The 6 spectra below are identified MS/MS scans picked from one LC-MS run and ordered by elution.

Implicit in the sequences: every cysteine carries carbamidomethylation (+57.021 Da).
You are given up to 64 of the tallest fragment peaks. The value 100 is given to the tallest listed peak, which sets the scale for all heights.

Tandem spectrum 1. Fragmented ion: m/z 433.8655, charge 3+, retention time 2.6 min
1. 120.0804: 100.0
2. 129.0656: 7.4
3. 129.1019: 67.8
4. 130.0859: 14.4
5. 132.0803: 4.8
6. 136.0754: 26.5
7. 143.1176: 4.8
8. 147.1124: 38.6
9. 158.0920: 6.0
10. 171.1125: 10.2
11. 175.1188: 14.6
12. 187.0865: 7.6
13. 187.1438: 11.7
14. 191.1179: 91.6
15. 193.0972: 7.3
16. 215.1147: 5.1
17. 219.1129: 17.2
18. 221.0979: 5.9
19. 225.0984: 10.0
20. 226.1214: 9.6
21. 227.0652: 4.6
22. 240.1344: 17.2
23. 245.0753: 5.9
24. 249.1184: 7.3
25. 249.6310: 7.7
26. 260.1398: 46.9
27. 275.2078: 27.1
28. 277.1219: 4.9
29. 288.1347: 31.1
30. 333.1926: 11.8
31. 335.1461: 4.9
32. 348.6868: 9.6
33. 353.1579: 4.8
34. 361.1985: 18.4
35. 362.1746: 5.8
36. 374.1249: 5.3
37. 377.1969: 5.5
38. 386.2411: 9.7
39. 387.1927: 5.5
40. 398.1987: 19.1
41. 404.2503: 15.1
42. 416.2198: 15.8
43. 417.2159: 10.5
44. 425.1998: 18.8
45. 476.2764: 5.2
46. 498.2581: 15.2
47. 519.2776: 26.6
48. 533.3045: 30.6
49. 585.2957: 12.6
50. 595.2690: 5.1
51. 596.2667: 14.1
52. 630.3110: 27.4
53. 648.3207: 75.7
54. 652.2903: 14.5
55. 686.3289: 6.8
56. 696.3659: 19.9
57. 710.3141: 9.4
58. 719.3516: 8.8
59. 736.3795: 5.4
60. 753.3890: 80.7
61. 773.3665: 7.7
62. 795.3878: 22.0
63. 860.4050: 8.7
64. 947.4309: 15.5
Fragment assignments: 175.12 y1, 361.20 y2, 498.26 y3, 249.63 y3++, 585.30 y4, 686.33 y5, 773.37 y6, 387.19 y6++, 860.41 y7, 947.43 y8, 353.16 b3, 158.09 y1-NH3, 335.15 b3-H2O
Call: SQHSSSTSHWR
Estimated confidence: probable, 90%
Bonds covered: 8 of 10
Residues whose order the peaks leave open: S1-H3

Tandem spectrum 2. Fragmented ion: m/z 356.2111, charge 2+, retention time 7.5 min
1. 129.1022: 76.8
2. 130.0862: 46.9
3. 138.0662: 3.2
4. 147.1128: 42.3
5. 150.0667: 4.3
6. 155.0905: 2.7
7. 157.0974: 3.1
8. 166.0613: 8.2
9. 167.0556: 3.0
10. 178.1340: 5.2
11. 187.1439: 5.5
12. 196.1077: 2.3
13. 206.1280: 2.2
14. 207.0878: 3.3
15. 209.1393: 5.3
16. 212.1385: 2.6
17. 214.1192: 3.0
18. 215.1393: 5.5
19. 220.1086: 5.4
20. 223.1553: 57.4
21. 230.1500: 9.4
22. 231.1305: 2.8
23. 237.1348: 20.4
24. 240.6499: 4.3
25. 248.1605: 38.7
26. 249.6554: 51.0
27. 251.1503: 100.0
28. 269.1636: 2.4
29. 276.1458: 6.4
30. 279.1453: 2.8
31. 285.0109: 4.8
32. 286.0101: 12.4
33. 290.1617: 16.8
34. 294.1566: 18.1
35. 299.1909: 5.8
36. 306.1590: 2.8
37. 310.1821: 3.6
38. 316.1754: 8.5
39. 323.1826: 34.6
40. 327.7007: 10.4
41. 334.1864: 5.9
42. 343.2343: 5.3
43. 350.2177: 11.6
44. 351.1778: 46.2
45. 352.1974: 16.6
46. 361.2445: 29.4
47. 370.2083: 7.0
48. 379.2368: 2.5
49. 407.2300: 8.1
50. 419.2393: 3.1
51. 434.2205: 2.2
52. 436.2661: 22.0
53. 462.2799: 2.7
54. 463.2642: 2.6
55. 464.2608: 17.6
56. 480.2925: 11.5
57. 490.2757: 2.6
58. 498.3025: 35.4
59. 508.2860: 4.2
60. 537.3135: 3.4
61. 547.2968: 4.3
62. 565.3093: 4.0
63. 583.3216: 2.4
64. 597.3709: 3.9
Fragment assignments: 147.11 y1, 248.16 y2, 361.24 y3, 498.30 y4, 249.66 y4++, 597.37 y5, 299.19 y5++, 327.70 y6++, 214.12 b3, 351.18 b4, 464.26 b5, 565.31 b6, 129.10 y1-H2O, 130.09 y1-NH3, 230.15 y2-H2O, 343.23 y3-H2O, 480.29 y4-H2O, 240.65 y4-H2O++, 196.11 b3-H2O, 547.30 b6-H2O, 323.18 a4, 436.27 a5, 537.31 a6, 157.10 GV internal, 187.14 LT-CO internal, 209.14 VH-CO internal, 215.14 LT internal, 223.16 HL-CO internal, 237.13 VH internal, 251.15 HL internal, 294.16 GVH internal, 334.19 HLT-H2O internal, 350.22 VHL internal, 352.20 HLT internal
Call: GGVHLTK
Estimated confidence: secure, 99%
Bonds covered: 6 of 6
Protein's organism: Mus musculus
Residues whose order the peaks leave open: none

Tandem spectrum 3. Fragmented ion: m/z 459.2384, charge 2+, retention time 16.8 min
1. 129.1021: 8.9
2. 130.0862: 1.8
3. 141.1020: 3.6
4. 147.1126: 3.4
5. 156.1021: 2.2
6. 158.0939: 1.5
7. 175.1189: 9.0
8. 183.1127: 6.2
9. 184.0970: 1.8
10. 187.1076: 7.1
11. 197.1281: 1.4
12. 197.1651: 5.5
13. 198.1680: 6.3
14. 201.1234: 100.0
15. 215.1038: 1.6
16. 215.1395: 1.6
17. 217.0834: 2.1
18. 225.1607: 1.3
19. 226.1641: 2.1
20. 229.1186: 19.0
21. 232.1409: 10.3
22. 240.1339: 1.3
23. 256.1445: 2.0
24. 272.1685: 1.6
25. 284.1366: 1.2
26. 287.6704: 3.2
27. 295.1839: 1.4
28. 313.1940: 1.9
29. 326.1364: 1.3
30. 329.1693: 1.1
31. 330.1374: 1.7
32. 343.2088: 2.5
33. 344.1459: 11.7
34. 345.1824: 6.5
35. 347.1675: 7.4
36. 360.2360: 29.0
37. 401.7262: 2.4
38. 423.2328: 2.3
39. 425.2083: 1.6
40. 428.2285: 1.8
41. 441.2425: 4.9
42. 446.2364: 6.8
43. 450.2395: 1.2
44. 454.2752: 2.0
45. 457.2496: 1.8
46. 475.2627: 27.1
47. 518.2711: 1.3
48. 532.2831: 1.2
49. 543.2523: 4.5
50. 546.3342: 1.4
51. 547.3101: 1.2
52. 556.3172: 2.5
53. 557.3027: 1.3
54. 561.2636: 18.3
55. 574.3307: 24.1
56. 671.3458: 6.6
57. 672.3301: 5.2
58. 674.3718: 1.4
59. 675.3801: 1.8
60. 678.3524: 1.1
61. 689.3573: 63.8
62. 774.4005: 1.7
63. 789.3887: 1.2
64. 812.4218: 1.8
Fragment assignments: 147.11 y1, 360.24 y3, 475.26 y4, 574.33 y5, 287.67 y5++, 689.36 y6, 345.18 y6++, 401.73 y7++, 229.12 b2, 344.15 b3, 129.10 y1-H2O, 130.09 y1-NH3, 343.21 y3-NH3, 457.25 y4-H2O, 556.32 y5-H2O, 557.30 y5-NH3, 671.35 y6-H2O, 672.33 y6-NH3, 326.14 b3-H2O, 425.21 b4-H2O, 201.12 a2, 187.11 DV-CO internal, 215.10 DV internal, 428.23 VDGR internal
Call: DLDVDGRK
Estimated confidence: secure, 99%
Bonds covered: 6 of 7
Protein's organism: Mus musculus
Residues whose order the peaks leave open: G6-R7

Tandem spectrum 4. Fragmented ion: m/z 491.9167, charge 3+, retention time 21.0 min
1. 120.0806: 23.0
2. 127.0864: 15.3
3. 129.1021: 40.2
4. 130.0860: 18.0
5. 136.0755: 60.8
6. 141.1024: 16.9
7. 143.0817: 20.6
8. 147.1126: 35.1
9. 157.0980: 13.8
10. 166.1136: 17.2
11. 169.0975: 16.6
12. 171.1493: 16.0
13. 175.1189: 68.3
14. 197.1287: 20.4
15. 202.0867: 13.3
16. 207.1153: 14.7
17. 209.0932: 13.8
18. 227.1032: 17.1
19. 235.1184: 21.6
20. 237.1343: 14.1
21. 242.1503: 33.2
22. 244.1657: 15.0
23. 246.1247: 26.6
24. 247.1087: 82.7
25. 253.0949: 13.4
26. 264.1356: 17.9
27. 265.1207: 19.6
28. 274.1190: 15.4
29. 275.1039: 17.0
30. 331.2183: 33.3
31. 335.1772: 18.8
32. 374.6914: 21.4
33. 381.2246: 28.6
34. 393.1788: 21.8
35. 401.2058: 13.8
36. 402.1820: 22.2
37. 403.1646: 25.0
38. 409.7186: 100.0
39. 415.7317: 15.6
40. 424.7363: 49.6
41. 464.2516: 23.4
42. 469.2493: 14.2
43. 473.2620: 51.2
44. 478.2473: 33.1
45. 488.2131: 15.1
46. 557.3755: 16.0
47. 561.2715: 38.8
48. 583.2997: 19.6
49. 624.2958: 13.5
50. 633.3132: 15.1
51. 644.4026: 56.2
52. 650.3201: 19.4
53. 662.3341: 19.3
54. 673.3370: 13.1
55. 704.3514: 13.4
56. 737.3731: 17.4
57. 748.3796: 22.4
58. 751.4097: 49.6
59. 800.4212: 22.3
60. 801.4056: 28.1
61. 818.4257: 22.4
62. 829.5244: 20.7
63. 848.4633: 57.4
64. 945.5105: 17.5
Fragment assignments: 175.12 y1, 331.22 y2, 166.11 y2++, 818.43 y7, 409.72 y7++, 478.25 y8++, 673.34 y11++, 650.32 b11++, 633.31 y5-NH3, 704.35 y6-NH3, 800.42 y7-H2O, 801.41 y7-NH3, 401.21 y7-NH3++, 469.25 y8-H2O++, 583.30 y10-NH3++, 274.12 b2-H2O, 275.10 b2-NH3, 402.18 b3-H2O, 403.16 b3-NH3, 264.14 a2, 737.37 p++, 488.21 PAFGD internal, 120.08 immonium F, 136.08 immonium Y
Call: QYQVHPAFGDRR
Estimated confidence: probable, 90%
Bonds covered: 5 of 11
Protein's organism: Mus musculus
Residues whose order the peaks leave open: Y2-V4, P6-D10

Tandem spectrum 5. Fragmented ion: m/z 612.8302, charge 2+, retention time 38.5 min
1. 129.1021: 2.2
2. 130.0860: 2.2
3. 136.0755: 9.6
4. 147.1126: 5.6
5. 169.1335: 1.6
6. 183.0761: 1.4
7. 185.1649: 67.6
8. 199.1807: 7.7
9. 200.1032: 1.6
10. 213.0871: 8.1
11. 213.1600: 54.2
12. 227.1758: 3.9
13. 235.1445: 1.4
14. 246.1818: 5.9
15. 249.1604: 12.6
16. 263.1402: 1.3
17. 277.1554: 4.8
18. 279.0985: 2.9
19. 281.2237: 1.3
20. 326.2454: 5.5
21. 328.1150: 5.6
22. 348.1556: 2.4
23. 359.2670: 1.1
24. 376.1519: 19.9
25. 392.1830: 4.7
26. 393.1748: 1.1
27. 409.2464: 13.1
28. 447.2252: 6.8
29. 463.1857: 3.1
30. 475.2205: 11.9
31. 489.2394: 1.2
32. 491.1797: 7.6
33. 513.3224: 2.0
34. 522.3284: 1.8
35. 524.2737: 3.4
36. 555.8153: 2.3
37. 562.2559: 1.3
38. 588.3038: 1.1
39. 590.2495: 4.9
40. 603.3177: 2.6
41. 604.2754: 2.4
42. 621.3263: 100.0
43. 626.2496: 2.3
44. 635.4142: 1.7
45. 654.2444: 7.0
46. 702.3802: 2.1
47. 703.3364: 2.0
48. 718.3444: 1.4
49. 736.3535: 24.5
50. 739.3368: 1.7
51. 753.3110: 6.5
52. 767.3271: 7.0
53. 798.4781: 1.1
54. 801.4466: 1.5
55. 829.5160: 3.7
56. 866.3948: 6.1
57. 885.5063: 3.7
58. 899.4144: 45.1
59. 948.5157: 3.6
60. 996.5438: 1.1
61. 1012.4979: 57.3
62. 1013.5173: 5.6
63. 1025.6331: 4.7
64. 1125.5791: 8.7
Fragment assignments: 147.11 y1, 246.18 y2, 409.25 y3, 524.27 y4, 621.33 y5, 736.35 y6, 899.41 y7, 1012.50 y8, 1125.58 y9, 213.16 b2, 326.25 b3, 129.10 y1-H2O, 130.09 y1-NH3, 603.32 y5-H2O, 718.34 y6-H2O, 185.16 a2, 199.18 LL-CO internal, 213.09 DP internal, 227.18 LL internal, 235.14 YV-CO internal, 249.16 LY-CO internal, 263.14 YV internal, 277.16 LY internal, 279.10 YD internal, 328.12 DPD internal, 376.15 YDP internal, 392.18 LYD internal, 475.22 PDYV internal, 491.18 YDPD internal, 136.08 immonium Y
Call: VLLYDPDYVK
Estimated confidence: secure, 99%
Bonds covered: 9 of 9
Protein's organism: Mus musculus
Residues whose order the peaks leave open: none

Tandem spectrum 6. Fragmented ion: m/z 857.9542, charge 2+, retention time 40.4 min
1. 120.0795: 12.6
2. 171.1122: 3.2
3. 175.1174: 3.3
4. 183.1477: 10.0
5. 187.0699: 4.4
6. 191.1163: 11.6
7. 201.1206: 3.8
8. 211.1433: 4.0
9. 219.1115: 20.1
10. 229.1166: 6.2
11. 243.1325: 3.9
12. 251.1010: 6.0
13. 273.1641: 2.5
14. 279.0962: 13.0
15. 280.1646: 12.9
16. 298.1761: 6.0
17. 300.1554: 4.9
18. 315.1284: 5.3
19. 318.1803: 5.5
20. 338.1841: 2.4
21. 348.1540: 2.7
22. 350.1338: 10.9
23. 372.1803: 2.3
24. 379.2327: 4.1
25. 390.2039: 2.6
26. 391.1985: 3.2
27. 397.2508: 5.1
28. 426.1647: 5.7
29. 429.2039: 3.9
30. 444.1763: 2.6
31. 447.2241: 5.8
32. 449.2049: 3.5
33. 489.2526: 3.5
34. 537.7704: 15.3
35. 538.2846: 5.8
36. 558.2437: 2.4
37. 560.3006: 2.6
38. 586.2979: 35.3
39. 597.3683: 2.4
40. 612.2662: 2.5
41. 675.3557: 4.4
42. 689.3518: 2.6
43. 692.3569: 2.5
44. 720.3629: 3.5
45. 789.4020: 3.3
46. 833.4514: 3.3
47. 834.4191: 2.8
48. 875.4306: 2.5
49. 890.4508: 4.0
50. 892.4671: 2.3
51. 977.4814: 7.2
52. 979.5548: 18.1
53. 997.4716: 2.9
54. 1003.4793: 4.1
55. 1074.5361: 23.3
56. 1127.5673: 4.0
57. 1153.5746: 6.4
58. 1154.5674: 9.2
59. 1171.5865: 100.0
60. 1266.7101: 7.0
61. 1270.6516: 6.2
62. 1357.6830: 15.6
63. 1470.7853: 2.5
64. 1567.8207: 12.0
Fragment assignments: 397.25 y3, 597.37 y5, 979.55 y9, 1266.71 y12, 279.10 b2, 350.13 b3, 449.20 b4, 251.10 a2
Call: DYAVSTVPVADSLHLK
Estimated confidence: probable, 90%
Bonds covered: 6 of 15
Protein's organism: Mus musculus
Residues whose order the peaks leave open: D1-Y2, S5-V7, P8-D11, S12-L13, H14-K16
Likely also present: FAVELEGEQPISVPPSTNHTVYR/3 at m/z 857.43, with 175.12 y1, 219.11 b2, 318.18 b3, 338.18 y2, 447.22 b4, 675.36 y5, 689.35 b6, 789.40 y6, 890.45 y7, 977.48 y8, 1074.54 y9, 1171.59 y10, 1270.65 y11, 1357.68 y12, 1567.82 y14

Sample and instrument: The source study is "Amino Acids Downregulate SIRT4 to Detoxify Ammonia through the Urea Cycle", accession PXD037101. Biological source: Mus musculus. Sample conditions: material: liver; extract: carbamyl-lysine peptide immunoenrichment. Digestion: trypsin. MS2 spectra: HCD, acquired on Orbitrap Fusion Lumos.